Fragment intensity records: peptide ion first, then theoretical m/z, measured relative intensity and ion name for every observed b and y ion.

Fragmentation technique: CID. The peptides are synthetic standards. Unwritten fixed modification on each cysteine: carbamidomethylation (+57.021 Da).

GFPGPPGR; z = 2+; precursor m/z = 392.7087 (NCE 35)
205.10	20 "b2"
290.66	1000 "y6++"
359.17	20 "b4"
364.20	20 "y7++"
426.25	20 "y4"
483.27	10 "y5"
580.32	40 "y6"

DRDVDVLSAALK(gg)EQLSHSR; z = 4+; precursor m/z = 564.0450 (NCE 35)
243.62	20 "b4++"
262.15	30 "y2"
300.17	20 "y5++"
301.13	10 "b5++"
350.67	50 "b6++"
364.20	10 "y6++"
387.16	10 "b3"
399.21	40 "y3"
404.55	30 "y9+++"
407.21	70 "b7++"
428.72	120 "y7++"
450.72	120 "b8++"
451.91	110 "y11+++"
466.58	20 "b12+++"
480.92	420 "y12+++"
486.24	150 "y4"
509.60	10 "b13+++"
518.62	320 "y13+++"
521.76	80 "b10++"
549.79	170 "y8++"
551.64	130 "y14+++"
578.30	20 "b11++"
589.98	20 "b15+++"
599.33	50 "y5"
601.26	250 "b5"
606.33	270 "y9++"
618.99	20 "b16+++"
623.01	10 "y16+++"
641.85	460 "y10++"
661.35	20 "y17+++"
664.68	30 "b17+++"
677.37	630 "y11++"
693.69	10 "b18+++"
699.37	10 "b12++"
700.33	700 "b6"
713.38	40 "y18+++"
720.88	1000 "y12++"
727.38	30 "y6"
763.89	20 "b13++"
777.42	100 "y13++"
813.41	170 "b7"
827.92	30 "b14++"
856.43	20 "y7"
884.47	10 "b15++"
900.44	30 "b8"
971.48	20 "b9"
1042.52	20 "b10"

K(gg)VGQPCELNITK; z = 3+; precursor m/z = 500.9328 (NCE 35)
147.11	20 "y1"
181.13	10 "y3++"
200.12	20 "b3++"
248.16	100 "y2"
294.69	30 "y5++"
312.68	80 "b5++"
342.21	110 "b2"
359.21	20 "y6++"
361.24	50 "y3"
392.69	280 "b6++"
399.24	50 "b3"
439.23	40 "y7++"
457.21	380 "b7++"
475.29	210 "y4"
487.75	1000 "y8++"
513.76	100 "b8++"
527.29	490 "b4"
551.78	30 "y9++"
570.78	90 "b9++"
580.29	130 "y10++"
588.37	360 "y5"
624.35	70 "b5"
627.32	320 "b10++"
629.83	90 "y11++"
677.84	230 "b11++"
717.41	380 "y6"
784.38	30 "b6"
877.44	40 "y7"
974.50	50 "y8"

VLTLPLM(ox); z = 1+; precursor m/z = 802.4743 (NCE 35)
279.14	30 "y2"
314.21	10 "b3"
376.19	1000 "y3"
427.29	20 "b4"
489.27	110 "y4"
524.34	20 "b5"
590.32	60 "y5"
637.43	60 "b6"

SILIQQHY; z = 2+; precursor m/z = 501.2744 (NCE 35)
182.08	390 "y1"
201.12	350 "b2"
314.21	360 "b3"
319.14	50 "y2"
401.22	660 "y6++"
410.74	230 "b7++"
427.29	240 "b4"
447.20	100 "y3"
457.76	50 "y7++"
555.35	50 "b5"
575.26	450 "y4"
683.41	20 "b6"
688.34	470 "y5"
801.43	1000 "y6"
820.47	460 "b7"

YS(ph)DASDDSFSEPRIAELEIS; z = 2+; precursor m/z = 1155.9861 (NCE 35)
517.13	40 "b4"
590.30	80 "y5"
622.33	60 "y11++"
661.34	20 "y6"
695.86	20 "y12++"
719.19	90 "b6"
739.38	20 "y13++"
834.22	30 "b7"
854.41	20 "y15++"
933.44	200 "y17++"
982.40	40 "b17++"
1027.58	1000 "y9"
1046.92	220 "b18++"
1068.32	40 "b9"
1103.46	420 "b19++"
1243.65	260 "y11"
1284.39	150 "b11"
1381.45	10 "b12"
1390.72	100 "y12"
1477.75	160 "y13"
1794.84	40 "y16"
1963.80	50 "b17"

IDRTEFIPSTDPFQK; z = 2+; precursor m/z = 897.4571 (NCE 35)
275.17	20 "y2"
385.22	10 "b3"
422.24	20 "y3"
519.29	660 "y4"
615.31	50 "b5"
634.32	10 "y5"
686.84	10 "b12++"
735.37	20 "y6"
762.38	70 "b6"
783.40	90 "y13++"
822.40	30 "y7"
824.40	30 "b14++"
840.92	10 "y14++"
875.46	510 "b7"
919.45	310 "y8"
972.51	20 "b8"
1032.54	30 "y9"
1059.55	20 "b9"
1160.59	20 "b10"
1179.60	40 "y10"
1275.62	1000 "b11"
1409.69	20 "y12"
1519.74	30 "b13"
1647.80	20 "b14"

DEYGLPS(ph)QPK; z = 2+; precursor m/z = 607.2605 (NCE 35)
244.17	60 "y2"
245.08	120 "b2"
372.22	10 "y3"
375.18	20 "y6++"
403.69	30 "y7++"
408.14	80 "b3"
465.16	100 "b4"
539.22	150 "y4"
549.75	290 "y9++"
578.25	1000 "b5"
636.28	880 "y5"
675.30	30 "b6"
749.36	60 "y6"
806.38	230 "y7"
842.30	40 "b7"
969.44	110 "y8"
970.36	90 "b8"
1067.41	30 "b9"

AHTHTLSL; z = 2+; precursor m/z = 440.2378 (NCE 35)
132.10	60 "y1"
209.10	170 "b2"
219.13	590 "y2"
274.63	50 "b5++"
310.15	30 "b3"
331.17	240 "b6++"
332.22	40 "y3"
374.69	1000 "b7++"
404.72	430 "y7++"
433.27	30 "y4"
447.21	40 "b4"
548.26	120 "b5"
570.32	20 "y5"
661.34	530 "b6"
671.37	190 "y6"
748.37	100 "b7"

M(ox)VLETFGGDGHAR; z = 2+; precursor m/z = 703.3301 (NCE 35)
246.16	200 "y2"
247.11	120 "b2"
335.16	50 "y7++"
459.21	30 "y9++"
489.24	300 "b4"
523.74	110 "y10++"
580.28	1000 "y11++"
590.29	750 "b5"
629.81	50 "y12++"
669.31	50 "y7"
816.37	200 "y8"
917.42	160 "y9"
1159.55	10 "y11"
1160.50	140 "b11"
1231.54	80 "b12"

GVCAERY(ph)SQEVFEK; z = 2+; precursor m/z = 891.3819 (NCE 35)
276.16	80 "y2"
317.13	30 "b3"
388.16	20 "b4"
423.22	600 "y3"
433.72	20 "y7++"
458.67	20 "b7++"
502.19	10 "b8++"
517.21	40 "b5"
522.29	390 "y4"
555.23	10 "y8++"
566.22	60 "b9++"
630.74	410 "b10++"
633.28	170 "y9++"
651.33	150 "y5"
673.31	110 "b6"
680.27	180 "b11++"
697.80	30 "y10++"
733.32	140 "y11++"
753.81	90 "b12++"
779.39	50 "y6"
813.34	220 "y12++"
818.33	80 "b13++"
862.87	50 "y13++"
866.43	80 "y7"
916.34	90 "b7"
1003.37	150 "b8"
1109.46	50 "y8"
1131.43	320 "b9"
1260.47	640 "b10"
1265.56	60 "y9"
1359.54	1000 "b11"
1465.64	20 "y11"
1506.61	360 "b12"
1635.65	290 "b13"

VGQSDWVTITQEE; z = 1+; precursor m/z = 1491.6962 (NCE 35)
487.21	53 "b5"
506.21	35 "y4"
673.29	211 "b6"
720.34	193 "y6"
772.36	474 "b7"
819.41	158 "y7"
873.41	263 "b8"
986.49	965 "b9"
1005.49	211 "y8"
1087.54	281 "b10"
1207.55	35 "y10"
1215.60	509 "b11"
1335.61	53 "y11"
1344.64	1000 "b12"
1392.63	35 "y12"